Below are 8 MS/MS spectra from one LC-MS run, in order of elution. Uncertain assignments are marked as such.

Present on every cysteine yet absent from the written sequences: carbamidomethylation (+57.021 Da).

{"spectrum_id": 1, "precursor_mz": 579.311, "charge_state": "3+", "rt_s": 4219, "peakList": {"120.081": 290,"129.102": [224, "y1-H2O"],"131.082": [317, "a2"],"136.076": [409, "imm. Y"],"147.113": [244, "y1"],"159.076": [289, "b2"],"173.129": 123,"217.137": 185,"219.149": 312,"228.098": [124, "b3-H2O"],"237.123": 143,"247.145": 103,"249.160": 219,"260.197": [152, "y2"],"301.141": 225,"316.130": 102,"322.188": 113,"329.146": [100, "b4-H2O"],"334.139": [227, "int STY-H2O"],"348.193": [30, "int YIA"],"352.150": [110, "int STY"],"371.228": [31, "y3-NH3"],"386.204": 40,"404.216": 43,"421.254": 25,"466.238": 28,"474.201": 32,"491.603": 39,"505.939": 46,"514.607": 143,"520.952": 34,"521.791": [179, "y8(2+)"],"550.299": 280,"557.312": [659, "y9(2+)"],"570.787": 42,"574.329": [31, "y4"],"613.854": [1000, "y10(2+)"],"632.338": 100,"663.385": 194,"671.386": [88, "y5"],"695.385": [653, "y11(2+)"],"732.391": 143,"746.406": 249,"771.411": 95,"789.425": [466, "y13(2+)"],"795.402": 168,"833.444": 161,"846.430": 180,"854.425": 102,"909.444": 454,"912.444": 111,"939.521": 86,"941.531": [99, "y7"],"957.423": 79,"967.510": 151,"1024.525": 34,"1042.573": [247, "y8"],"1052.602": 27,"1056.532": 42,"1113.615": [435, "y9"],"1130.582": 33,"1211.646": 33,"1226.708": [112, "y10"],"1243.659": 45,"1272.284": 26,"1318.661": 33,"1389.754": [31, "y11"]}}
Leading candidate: ASSTYIATNRPWQIK - 0.99
Modifications: none
Chemical formula: C78H122N22O23
Bond coverage: 10 of 14
From protein: Peptidase A1 domain-containing protein (asp-13, Q22972)
Location: 117-131

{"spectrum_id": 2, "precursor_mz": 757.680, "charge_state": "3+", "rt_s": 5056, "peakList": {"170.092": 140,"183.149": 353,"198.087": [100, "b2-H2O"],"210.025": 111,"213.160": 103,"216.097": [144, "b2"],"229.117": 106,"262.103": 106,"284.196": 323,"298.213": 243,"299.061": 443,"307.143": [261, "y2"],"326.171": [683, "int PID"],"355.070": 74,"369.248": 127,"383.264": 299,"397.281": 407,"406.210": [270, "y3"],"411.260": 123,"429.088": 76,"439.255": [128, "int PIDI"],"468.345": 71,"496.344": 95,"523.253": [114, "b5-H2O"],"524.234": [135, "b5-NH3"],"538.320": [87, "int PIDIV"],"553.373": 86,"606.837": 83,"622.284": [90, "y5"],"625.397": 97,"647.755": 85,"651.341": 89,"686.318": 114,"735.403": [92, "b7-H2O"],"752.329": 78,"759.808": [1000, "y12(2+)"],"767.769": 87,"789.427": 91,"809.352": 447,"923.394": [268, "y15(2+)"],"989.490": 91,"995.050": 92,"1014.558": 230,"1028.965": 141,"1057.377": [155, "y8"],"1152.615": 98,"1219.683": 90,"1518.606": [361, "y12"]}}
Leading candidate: QSPIDIVPQHVCCDTDVCK - 0.90
Modifications: only the fixed ones
Chemical formula: C93H151N27O33S3
Bond coverage: 7 of 18
From protein: Alpha-carbonic anhydrase domain-containing protein (cah-4, Q21614)
Location: 52-70

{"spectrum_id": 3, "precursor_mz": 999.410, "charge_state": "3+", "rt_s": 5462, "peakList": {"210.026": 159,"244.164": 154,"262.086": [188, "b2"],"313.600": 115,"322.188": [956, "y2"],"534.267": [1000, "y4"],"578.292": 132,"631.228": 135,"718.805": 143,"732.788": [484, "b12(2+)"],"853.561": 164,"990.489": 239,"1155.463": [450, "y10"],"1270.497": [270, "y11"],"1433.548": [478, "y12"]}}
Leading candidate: TCYNLCVHNCAAVYDGSCTTDPDFR - 0.90
Modifications: only the fixed ones
Chemical formula: C123H182N36O44S4
Bond coverage: 7 of 24

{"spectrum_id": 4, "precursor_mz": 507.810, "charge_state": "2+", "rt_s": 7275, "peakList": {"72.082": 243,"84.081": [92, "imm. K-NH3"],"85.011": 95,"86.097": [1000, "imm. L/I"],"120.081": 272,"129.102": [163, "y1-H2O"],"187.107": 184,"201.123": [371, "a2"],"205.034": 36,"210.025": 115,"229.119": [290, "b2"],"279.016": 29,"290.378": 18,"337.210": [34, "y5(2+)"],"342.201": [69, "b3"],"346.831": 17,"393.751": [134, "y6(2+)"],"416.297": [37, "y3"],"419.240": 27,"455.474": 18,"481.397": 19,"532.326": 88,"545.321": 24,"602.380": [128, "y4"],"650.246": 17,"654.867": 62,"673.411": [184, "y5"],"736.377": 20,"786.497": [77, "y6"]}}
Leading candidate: DLLAWLRK - 0.99
Modifications: none
Chemical formula: C48H79N13O11
Bond coverage: 4 of 7
From protein: Retinoid-inducible serine carboxypeptidase (CELE_Y32F6A.5, G5EDP0)
Location: 132-139

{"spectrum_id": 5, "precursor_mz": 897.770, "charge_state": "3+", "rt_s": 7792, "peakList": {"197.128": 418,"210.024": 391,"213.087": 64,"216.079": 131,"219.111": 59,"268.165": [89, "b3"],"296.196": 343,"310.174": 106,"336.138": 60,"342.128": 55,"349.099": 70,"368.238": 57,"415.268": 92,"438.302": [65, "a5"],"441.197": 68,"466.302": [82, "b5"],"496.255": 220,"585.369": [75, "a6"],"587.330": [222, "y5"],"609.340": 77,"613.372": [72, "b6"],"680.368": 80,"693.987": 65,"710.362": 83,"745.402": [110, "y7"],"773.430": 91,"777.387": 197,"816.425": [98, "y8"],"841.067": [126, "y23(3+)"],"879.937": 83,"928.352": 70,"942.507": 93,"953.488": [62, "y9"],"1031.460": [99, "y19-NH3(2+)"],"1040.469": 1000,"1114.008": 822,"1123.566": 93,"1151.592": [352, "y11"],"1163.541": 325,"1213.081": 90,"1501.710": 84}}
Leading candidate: GLPVVFPDEVEENDPTHAGTPMLAR - 0.90
Modifications: none
Chemical formula: C118H183N31O39S
Bond coverage: 9 of 24
From protein: Dystroglycan 1 (dgn-1, Q22629)
Location: 513-537

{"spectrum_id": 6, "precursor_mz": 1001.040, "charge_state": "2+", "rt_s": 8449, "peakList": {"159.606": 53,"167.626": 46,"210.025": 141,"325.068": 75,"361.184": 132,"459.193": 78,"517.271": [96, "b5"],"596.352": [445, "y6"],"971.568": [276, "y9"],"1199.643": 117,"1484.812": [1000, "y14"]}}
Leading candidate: IAANFPSTEVYLVGPIGPR - 0.60; else other - 0.40

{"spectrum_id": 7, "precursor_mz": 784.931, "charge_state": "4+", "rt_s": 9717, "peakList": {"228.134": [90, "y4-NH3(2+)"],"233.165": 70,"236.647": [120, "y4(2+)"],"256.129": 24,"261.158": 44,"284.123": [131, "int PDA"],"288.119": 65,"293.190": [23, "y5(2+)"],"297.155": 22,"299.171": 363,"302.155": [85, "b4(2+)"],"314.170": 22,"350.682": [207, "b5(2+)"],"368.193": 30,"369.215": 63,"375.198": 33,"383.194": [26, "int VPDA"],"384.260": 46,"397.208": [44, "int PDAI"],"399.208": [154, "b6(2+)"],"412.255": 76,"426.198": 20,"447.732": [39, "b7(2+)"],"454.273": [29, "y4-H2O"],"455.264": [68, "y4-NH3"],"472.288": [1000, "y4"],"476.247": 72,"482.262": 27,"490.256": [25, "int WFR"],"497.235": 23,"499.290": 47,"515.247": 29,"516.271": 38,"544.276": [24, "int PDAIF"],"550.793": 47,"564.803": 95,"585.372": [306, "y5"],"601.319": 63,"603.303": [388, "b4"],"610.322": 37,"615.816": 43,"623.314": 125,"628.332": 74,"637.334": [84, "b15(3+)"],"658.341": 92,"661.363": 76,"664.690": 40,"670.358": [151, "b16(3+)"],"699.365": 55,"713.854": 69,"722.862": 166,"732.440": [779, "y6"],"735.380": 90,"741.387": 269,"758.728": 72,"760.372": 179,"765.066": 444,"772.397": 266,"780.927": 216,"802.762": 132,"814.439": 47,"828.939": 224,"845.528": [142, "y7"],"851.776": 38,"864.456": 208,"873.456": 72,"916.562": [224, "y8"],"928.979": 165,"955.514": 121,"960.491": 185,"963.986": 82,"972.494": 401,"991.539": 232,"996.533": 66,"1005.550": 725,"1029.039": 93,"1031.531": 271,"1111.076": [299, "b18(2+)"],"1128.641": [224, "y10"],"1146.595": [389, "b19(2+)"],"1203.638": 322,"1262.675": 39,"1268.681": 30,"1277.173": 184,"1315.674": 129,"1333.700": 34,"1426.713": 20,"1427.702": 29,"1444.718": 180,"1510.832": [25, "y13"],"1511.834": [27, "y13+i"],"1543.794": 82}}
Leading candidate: [+42.0106]-AWFRPPPPHTQLRPWVPDAIFIPISR - 0.90
Modifications: acetylation on the N-terminus
Chemical formula: C152H222N40O33
Bond coverage: 12 of 25
From protein: Putative ATP synthase subunit f, mitochondrial (R53.4, Q22021)
Location: 2-27

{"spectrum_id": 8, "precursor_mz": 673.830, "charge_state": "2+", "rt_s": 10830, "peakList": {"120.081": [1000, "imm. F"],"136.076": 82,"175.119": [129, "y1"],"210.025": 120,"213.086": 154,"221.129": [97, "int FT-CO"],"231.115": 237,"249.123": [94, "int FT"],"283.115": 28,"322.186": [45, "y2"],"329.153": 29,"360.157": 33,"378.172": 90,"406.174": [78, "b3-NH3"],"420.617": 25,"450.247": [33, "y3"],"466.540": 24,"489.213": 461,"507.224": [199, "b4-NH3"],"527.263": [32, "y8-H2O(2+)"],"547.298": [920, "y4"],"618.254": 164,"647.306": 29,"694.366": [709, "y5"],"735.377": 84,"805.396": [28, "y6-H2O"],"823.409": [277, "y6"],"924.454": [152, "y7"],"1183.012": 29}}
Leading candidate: QFFTEFPQFR - 0.99
Modifications: none
Chemical formula: C66H87N15O16
Bond coverage: 7 of 9
From protein: Serine carboxypeptidase ctsa-1.1 (ctsa-1.1, P52717)
Location: 143-152

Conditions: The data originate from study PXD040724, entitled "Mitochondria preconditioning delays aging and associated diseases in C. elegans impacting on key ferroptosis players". The sample analysed here came from Caenorhabditis elegans. The sample: material: whole worms; extract: tryptic digest of worm lysate. Protease used: trypsin. The instrument used was Q Exactive.